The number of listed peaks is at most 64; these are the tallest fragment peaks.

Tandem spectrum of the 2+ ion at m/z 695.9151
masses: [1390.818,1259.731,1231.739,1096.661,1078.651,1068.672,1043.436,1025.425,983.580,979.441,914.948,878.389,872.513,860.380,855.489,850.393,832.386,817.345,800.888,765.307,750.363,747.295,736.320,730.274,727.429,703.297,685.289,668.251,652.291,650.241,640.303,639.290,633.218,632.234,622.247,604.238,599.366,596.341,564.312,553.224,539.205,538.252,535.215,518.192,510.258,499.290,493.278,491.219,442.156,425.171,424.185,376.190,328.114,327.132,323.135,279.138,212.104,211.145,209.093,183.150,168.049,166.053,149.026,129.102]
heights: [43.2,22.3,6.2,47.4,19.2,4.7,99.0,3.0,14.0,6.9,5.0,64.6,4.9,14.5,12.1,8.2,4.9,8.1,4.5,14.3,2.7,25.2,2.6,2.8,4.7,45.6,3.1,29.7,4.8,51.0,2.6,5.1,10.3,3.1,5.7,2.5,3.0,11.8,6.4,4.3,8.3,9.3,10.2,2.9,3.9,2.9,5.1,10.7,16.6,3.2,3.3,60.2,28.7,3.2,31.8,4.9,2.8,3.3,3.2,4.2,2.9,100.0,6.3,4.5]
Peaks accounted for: 599.366 = b5; 727.429 = b6; 855.489 = b7; 983.580 = b8; 1096.661 = b9; 1259.731 = b10; 1078.651 = b9-18; 1068.672 = a9; 1231.739 = a10; 1390.818 = precursor
Sequences that fit:
#1 VPRFVQQKLYL - fairly confident
Modified residues: none
Molecular formula: C67H107N17O15
Calculated mass: 1389.8133 Da
Precursor mass error: +1.7 ppm
Bond coverage: 6 of 10
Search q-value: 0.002
Taxon: Homo sapiens
Stretches of unproven order: V1-V5

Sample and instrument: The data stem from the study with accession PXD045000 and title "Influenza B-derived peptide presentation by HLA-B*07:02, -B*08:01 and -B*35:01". The sample was taken from Homo sapiens. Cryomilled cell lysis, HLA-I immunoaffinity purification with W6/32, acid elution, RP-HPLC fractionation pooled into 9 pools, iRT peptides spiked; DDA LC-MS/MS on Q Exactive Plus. Sample details: strain: C1R.B*07:02; material: B-lymphoblastoid cells; genotype: transfected with HLA-B*07:02; treatment: uninfected; extract: HLA class I peptides immunopurified with W6/32 antibody; fraction: pool 4. Digestion protocol: none (no protease).